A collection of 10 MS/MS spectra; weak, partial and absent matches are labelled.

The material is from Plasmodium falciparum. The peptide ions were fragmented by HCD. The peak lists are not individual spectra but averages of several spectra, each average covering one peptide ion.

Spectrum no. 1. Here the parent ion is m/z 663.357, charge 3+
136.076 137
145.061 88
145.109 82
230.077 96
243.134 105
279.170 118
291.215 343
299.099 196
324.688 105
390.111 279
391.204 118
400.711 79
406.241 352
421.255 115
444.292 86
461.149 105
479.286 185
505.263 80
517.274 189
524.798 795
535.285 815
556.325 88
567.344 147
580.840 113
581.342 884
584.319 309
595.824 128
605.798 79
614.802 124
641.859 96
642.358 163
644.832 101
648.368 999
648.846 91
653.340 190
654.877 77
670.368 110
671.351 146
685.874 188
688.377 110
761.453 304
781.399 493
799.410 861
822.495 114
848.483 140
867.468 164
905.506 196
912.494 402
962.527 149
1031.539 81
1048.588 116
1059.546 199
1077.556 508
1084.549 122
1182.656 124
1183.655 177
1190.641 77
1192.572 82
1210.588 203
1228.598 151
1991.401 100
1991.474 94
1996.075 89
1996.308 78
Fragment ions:
m/z 136.08: immonium Y
m/z 145.06: internal GS
m/z 145.11: intact tag
m/z 243.13: internal LE
m/z 291.22: y1
m/z 324.69: y4 2+
m/z 406.24: y2
m/z 421.26: b2
m/z 517.27: y3-H2O
m/z 535.29: y3
m/z 556.33: a3
m/z 584.32: b3
m/z 648.37: y4
m/z 653.34: b4-H2O
m/z 671.35: b4
m/z 761.45: y5
m/z 781.40: b5-H2O
m/z 799.41: b5
m/z 848.48: y6
m/z 905.51: y7
m/z 912.49: b6
m/z 962.53: y8
m/z 1059.55: y9-NH3
m/z 1210.59: b10-NH3
Peptide: [iTRAQ4plex]-YLYSQLNGGSLLEDK[iTRAQ4plex] (99%)
Modifications: an iTRAQ 4-plex tag on the N-terminus and an iTRAQ 4-plex tag on K15
Formula: C84[13C]6H142N20[15N]2O28
Backbone bonds with an ion: 13 of 14
Residues the ladder does not order: Y1-L2

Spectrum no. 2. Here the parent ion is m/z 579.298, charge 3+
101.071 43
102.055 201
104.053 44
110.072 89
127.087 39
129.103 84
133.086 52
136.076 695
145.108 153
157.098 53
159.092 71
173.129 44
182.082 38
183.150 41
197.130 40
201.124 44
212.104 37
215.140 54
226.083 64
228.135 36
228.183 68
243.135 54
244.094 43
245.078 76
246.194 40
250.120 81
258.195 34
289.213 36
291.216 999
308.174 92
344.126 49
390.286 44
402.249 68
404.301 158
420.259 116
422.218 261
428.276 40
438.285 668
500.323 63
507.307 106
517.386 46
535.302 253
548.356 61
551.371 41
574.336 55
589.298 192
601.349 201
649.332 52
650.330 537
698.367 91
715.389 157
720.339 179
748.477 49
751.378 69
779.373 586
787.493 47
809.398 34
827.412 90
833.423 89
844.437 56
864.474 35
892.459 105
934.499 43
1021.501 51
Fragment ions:
m/z 102.06: immonium E
m/z 136.08: immonium Y
m/z 145.11: intact tag
m/z 215.14: internal EL-CO
m/z 226.08: internal EN-H2O
m/z 228.14: internal NI
m/z 243.14: internal EL
m/z 244.09: internal EN
m/z 245.08: internal DE
m/z 291.22: y1
m/z 308.17: b1
m/z 422.22: b2
m/z 438.29: y2
m/z 507.31: a3
m/z 535.30: b3
m/z 601.35: y3
m/z 649.33: y9-NH3 2+
m/z 650.33: b4
m/z 698.37: y4-NH3
m/z 715.39: y4
m/z 751.38: a5
m/z 779.37: b5
m/z 827.41: y5-NH3
m/z 844.44: y5
m/z 864.47: a6
m/z 892.46: b6
m/z 1021.50: b7
Peptide: [iTRAQ4plex]-YNIDELENYFK[iTRAQ4plex] (99%)
Modifications: an iTRAQ 4-plex tag on the N-terminus and an iTRAQ 4-plex tag on K11
Formula: C75[13C]6H118N16[15N]2O24
Backbone bonds with an ion: 10 of 10
Residues the ladder does not order: none

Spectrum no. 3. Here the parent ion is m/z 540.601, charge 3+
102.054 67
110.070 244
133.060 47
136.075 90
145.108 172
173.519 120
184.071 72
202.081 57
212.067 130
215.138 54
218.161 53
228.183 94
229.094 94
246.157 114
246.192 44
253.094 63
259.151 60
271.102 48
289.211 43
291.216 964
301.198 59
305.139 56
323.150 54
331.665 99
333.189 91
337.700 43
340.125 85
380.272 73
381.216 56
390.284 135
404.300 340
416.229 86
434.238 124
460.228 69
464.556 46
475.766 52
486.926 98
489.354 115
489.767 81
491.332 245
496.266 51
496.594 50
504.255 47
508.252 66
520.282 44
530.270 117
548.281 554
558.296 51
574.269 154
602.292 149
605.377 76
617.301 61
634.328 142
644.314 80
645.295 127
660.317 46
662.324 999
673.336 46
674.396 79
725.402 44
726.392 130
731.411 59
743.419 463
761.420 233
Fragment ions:
m/z 145.11: intact tag
m/z 184.07: internal NS-H2O
m/z 202.08: internal NS
m/z 218.16: a1
m/z 229.09: internal NN
m/z 246.16: b1
m/z 291.22: y1
m/z 333.19: b2
m/z 337.70: y5-H3PO4 2+
m/z 381.22: y6-H3PO4 2+
m/z 404.30: y2
m/z 416.23: b3-H2O
m/z 434.24: b3
m/z 491.33: y3
m/z 520.28: a4
m/z 530.27: b4-H2O
m/z 548.28: b4
m/z 605.38: y4
m/z 634.33: a5
m/z 644.31: y10 2+
m/z 645.30: b5-NH3
m/z 662.32: b5
m/z 674.40: y5-H3PO4
Peptide: [iTRAQ4plex]-TSTNNVSS[Phospho]NSLK[iTRAQ4plex] (75%); alternatively [iTRAQ4plex]-TSTNNVS[Phospho]SNSLK[iTRAQ4plex] (20%)
The peaks do not settle the modification site.

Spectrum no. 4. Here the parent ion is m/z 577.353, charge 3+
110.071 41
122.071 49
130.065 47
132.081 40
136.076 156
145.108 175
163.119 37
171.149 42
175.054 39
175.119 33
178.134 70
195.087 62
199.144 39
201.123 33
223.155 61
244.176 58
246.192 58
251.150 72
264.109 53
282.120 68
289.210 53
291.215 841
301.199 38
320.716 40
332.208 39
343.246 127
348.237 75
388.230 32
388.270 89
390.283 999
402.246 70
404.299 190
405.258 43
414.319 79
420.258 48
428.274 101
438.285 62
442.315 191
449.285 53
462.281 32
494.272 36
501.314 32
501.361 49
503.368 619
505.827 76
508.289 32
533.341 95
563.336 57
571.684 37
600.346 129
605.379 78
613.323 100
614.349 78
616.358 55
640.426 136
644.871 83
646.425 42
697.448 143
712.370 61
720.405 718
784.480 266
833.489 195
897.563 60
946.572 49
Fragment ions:
m/z 110.07: immonium H
m/z 136.08: immonium Y
m/z 145.11: intact tag
m/z 171.15: internal VV-CO
m/z 195.09: internal GH
m/z 199.14: internal VV
m/z 201.12: internal LS
m/z 223.16: internal HI-CO
m/z 244.18: b1
m/z 251.15: internal HI
m/z 264.11: internal SGH-H2O
m/z 282.12: internal SGH
m/z 291.22: y1
m/z 320.72: y4 2+
m/z 343.25: b2
m/z 390.28: y2
m/z 414.32: a3
m/z 442.32: b3
m/z 449.29: y7 2+
m/z 503.37: y3
m/z 505.83: y8 2+
m/z 563.34: y9 2+
m/z 605.38: b4
m/z 614.35: b10 2+
m/z 640.43: y4
m/z 644.87: y10 2+
m/z 697.45: y5
m/z 720.41: b5
m/z 784.48: y6
m/z 833.49: b6
m/z 897.56: y7
m/z 946.57: b7
Peptide: [iTRAQ4plex]-VVVYDLLSGHIVK[iTRAQ4plex] (99%)
Modifications: an iTRAQ 4-plex tag on the N-terminus and an iTRAQ 4-plex tag on K13
Formula: C76[13C]6H136N18[15N]2O20
Backbone bonds with an ion: 12 of 12
Residues the ladder does not order: none

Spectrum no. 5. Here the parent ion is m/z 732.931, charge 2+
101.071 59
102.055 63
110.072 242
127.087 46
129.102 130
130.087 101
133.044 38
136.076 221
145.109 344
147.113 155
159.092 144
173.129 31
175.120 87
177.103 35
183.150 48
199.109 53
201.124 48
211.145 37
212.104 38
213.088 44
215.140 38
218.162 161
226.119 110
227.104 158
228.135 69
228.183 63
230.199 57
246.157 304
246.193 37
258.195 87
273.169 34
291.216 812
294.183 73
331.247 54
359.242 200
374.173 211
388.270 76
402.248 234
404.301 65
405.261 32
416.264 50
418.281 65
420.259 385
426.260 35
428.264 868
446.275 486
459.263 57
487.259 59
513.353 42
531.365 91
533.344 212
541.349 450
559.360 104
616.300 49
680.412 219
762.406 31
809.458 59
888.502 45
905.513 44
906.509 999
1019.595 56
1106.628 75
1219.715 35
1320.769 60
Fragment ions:
m/z 102.06: immonium E
m/z 145.11: intact tag
m/z 173.13: internal IS-CO
m/z 183.15: internal IP-CO
m/z 199.11: internal PE-CO
m/z 201.12: internal IS
m/z 211.15: internal IP
m/z 218.16: a1
m/z 227.10: internal PE
m/z 246.16: b1
m/z 291.22: y1
m/z 331.25: a2
m/z 359.24: b2
m/z 374.17: internal PEF
m/z 402.25: y2-H2O
m/z 418.28: a3
m/z 420.26: y2
m/z 428.26: b3-H2O
m/z 446.28: b3
m/z 487.26: internal IPEF
m/z 531.37: a4
m/z 533.34: y3
m/z 541.35: b4-H2O
m/z 559.36: b4
m/z 616.30: internal PEFIE
m/z 680.41: y4
m/z 809.46: y5
m/z 888.50: y6-H2O
m/z 906.51: y6
m/z 1019.60: y7
m/z 1106.63: y8
m/z 1219.72: y9
Peptide: [iTRAQ4plex]-TISIPEFIEK[iTRAQ4plex] (99%)
Modifications: an iTRAQ 4-plex tag on the N-terminus and an iTRAQ 4-plex tag on K10
Formula: C63[13C]6H113N13[15N]2O19
Backbone bonds with an ion: 9 of 9
Residues the ladder does not order: none

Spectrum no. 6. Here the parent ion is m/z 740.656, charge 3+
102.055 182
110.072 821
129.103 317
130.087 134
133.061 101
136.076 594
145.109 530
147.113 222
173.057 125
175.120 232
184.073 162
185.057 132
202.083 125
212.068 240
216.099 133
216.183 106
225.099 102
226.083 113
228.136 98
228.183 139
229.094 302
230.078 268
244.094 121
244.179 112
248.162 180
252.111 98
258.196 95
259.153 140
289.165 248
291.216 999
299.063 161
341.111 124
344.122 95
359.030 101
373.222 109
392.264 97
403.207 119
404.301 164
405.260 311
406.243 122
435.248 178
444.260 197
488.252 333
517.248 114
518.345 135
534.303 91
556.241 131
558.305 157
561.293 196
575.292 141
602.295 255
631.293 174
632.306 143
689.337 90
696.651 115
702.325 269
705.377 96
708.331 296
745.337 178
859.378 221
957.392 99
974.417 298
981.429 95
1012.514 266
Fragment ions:
m/z 102.06: immonium E
m/z 110.07: immonium H
m/z 145.11: intact tag
m/z 175.12: y1
m/z 216.18: a1
m/z 244.18: b1
m/z 289.17: y2
m/z 373.22: b2
m/z 403.21: y3
m/z 488.25: b3
m/z 517.25: y4
m/z 575.29: b9-H3PO4 2+
m/z 602.30: b4
m/z 631.29: y5
m/z 632.31: b10-H3PO4 2+
m/z 689.34: b11-H3PO4 2+
m/z 745.34: y6
m/z 859.38: y7
m/z 1012.51: b8-H3PO4
Peptide: [iTRAQ4plex]-VEDNIS[Phospho]LDHNNNNNNNR (99%)
Modifications: an iTRAQ 4-plex tag on the N-terminus and phosphorylation on S6
Formula: C81[13C]3H135N31[15N]O37P
Backbone bonds with an ion: 11 of 16
Residues the ladder does not order: I5-N10

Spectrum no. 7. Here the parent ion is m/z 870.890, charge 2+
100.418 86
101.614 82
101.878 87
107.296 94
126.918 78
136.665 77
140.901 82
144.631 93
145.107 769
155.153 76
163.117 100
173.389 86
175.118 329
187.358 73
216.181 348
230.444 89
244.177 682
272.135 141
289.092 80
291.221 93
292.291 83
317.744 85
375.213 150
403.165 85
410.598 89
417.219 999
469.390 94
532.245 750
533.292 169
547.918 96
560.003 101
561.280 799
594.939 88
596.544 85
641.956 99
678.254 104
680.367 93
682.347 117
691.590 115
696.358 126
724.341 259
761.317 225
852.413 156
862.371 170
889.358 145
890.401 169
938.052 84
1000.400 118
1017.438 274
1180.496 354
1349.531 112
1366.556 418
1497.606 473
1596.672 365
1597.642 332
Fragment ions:
m/z 145.11: intact tag
m/z 175.12: y1
m/z 216.18: a1
m/z 244.18: b1
m/z 272.14: y2-NH3
m/z 375.21: b2
m/z 417.22: y3
m/z 532.25: y4
m/z 533.29: a4
m/z 561.28: b4
m/z 696.36: a5
m/z 724.34: b5
m/z 761.32: y6
m/z 852.41: b6
m/z 862.37: parent-NH3 2+
m/z 889.36: y7
m/z 1000.40: y8-NH3
m/z 1017.44: y8
m/z 1180.50: y9
m/z 1349.53: y11-NH3
m/z 1366.56: y11
m/z 1497.61: y12
Peptide: [iTRAQ4plex]-VMGEYQQNDDQNR (99%)
Modifications: an iTRAQ 4-plex tag on the N-terminus
Formula: C67[13C]3H109N22[15N]O27S
Backbone bonds with an ion: 9 of 12
Residues the ladder does not order: G3-E4, N8-D9, Q11-N12

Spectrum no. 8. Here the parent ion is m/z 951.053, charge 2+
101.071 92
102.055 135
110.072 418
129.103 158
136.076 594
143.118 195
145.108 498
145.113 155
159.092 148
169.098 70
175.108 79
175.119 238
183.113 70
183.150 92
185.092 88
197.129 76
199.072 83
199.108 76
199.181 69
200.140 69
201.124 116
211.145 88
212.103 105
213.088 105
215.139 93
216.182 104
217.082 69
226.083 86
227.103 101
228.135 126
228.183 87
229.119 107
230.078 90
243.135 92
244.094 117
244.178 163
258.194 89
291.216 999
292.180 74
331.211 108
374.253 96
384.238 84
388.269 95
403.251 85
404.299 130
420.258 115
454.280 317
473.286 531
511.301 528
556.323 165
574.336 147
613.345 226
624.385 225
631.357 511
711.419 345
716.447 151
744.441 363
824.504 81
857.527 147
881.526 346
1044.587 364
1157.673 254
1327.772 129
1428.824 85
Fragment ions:
m/z 136.08: immonium Y
m/z 145.11: intact tag
m/z 183.11: internal LS-H2O
m/z 201.12: internal LS
m/z 216.18: a1
m/z 244.18: b1
m/z 291.22: y1
m/z 331.21: b2
m/z 374.25: a3
m/z 384.24: b3-H2O
m/z 454.28: y2
m/z 473.29: b4
m/z 511.30: y3
m/z 556.32: b5-H2O
m/z 574.34: b5
m/z 613.35: b6-H2O
m/z 624.39: y4
m/z 631.36: b6
m/z 711.42: y5
m/z 716.45: a7
m/z 744.44: b7
m/z 824.50: y6
m/z 857.53: b8
m/z 881.53: y7
m/z 1044.59: y8
m/z 1157.67: y9
m/z 1327.77: y11
m/z 1428.82: y12
Peptide: [iTRAQ4plex]-VSAATGIIYGLSLGYK[iTRAQ4plex] (99%)
Modifications: an iTRAQ 4-plex tag on the N-terminus and an iTRAQ 4-plex tag on K16
Formula: C83[13C]6H145N19[15N]2O24
Backbone bonds with an ion: 14 of 15
Residues the ladder does not order: none

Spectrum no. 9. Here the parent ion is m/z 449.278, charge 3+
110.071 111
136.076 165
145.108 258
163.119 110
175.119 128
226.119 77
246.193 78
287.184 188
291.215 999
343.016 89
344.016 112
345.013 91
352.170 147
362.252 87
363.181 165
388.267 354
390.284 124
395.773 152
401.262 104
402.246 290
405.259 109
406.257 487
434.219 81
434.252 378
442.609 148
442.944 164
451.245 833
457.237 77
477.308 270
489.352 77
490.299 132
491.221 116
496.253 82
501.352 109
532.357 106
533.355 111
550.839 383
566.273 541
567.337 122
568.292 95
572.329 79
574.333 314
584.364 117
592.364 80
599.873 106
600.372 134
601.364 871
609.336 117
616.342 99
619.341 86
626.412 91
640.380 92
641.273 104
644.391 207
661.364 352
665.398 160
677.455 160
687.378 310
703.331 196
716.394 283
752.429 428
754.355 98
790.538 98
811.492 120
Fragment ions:
m/z 136.08: immonium Y
m/z 145.11: intact tag
m/z 291.22: y1
m/z 395.77: y4 2+
m/z 477.31: y5 2+
m/z 550.84: y6 2+
m/z 677.46: y3
m/z 790.54: y4
Peptide: [iTRAQ4plex]-TFYINK[iTRAQ4plex]K[iTRAQ4plex] (99%)
Modifications: an iTRAQ 4-plex tag on the N-terminus, an iTRAQ 4-plex tag on K6 and an iTRAQ 4-plex tag on K7
Formula: C56[13C]9H104N13[15N]3O14
Backbone bonds with an ion: 5 of 6
Residues the ladder does not order: N5-K6

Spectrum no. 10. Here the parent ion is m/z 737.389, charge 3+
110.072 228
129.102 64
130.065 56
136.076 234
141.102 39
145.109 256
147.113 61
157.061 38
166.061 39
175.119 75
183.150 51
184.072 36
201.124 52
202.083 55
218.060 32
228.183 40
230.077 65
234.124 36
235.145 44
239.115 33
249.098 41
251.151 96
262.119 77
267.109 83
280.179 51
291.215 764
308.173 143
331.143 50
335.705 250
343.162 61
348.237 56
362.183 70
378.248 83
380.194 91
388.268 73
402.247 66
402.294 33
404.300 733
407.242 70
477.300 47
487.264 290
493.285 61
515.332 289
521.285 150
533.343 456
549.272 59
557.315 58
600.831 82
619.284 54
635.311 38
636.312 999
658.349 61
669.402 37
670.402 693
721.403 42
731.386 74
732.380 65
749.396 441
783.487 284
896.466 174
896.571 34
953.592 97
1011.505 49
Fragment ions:
m/z 110.07: immonium H
m/z 136.08: immonium Y
m/z 145.11: intact tag
m/z 184.07: internal NS-H2O
m/z 202.08: internal NS
m/z 218.06: internal C[Carbamidomethyl]G
m/z 230.08: internal ND
m/z 234.12: internal FN-CO
m/z 239.12: internal HE-CO
m/z 249.10: internal HE-H2O
m/z 251.15: internal IH
m/z 262.12: internal FN
m/z 267.11: internal HE
m/z 280.18: a1
m/z 291.22: y1
m/z 308.17: b1
m/z 331.14: internal C[Carbamidomethyl]GI
m/z 335.71: y4 2+
m/z 343.16: internal NDI
m/z 362.18: internal IHE-H2O
m/z 380.19: internal IHE
m/z 404.30: y2
m/z 407.24: b2
m/z 477.30: y7 2+
m/z 493.29: internal IIHE
m/z 515.33: y3-H2O
m/z 521.29: b3
m/z 533.34: y3
m/z 557.32: y8 2+
m/z 600.83: y9 2+
m/z 619.28: b4-NH3
m/z 636.31: b4
m/z 670.40: y4
m/z 721.40: a5
m/z 731.39: y11 2+
m/z 749.40: b5
m/z 783.49: y5
m/z 896.47: b6
m/z 896.57: y6
m/z 953.59: y7
Peptide: [iTRAQ4plex]-YVNDIFNSC[Carbamidomethyl]GIIHEIK[iTRAQ4plex] (99%)
Modifications: an iTRAQ 4-plex tag on the N-terminus, carbamidomethylation on C9 and an iTRAQ 4-plex tag on K16
Formula: C94[13C]6H156N24[15N]2O28S
Backbone bonds with an ion: 15 of 15
Residues the ladder does not order: none